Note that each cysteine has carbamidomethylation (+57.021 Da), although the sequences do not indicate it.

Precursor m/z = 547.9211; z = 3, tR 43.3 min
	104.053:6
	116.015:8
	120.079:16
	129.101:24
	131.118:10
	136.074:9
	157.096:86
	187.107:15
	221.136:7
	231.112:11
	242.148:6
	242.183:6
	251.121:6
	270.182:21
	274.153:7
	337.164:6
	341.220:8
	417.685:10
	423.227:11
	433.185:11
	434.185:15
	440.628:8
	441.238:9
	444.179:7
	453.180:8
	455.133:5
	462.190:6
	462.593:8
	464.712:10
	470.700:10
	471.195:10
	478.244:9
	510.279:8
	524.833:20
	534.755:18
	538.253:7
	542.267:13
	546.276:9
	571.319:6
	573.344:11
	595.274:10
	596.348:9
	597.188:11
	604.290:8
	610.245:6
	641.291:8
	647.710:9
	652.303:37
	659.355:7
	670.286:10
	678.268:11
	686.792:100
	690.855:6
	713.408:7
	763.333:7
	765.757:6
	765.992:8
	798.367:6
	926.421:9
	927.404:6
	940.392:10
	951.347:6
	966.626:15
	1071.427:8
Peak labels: 423.227 y3, 538.253 y4, 595.274 y5, 652.303 y6, 940.392 y8, 470.700 y8^2, 1071.427 y9, 686.792 y12^2, 157.096 b1, 270.182 b2, 571.319 b5, 763.333 y7-NH3, 462.190 y8-NH3^2, 678.268 y12-NH3^2, 129.101 a1, 242.183 a2, 433.185 internal-PGFM, 104.053 imm(M), 120.079 imm(F)
Rank 1: [+43.0058]-IIPGFMCQGGDFTR
Probability: 0.85
Close rivals: something unlisted, 0.15
Calculated monoisotopic mass: 1640.7439 Da
Cleavages seen: 8 of 13
Observed mass: 1640.741 Da
Order not fixed by the main ion series: P3-F5, C7-Q8, F12-R14

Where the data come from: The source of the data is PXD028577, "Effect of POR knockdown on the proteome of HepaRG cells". The sample comes from Homo sapiens. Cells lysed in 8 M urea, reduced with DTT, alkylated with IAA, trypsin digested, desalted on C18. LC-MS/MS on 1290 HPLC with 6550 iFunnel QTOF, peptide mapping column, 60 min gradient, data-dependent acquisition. The sample: strain: HepaRG; material: differentiated HepaRG cells. The sample was digested using trypsin. Analysis was carried out on 6550 iFunnel Q-TOF LC/MS.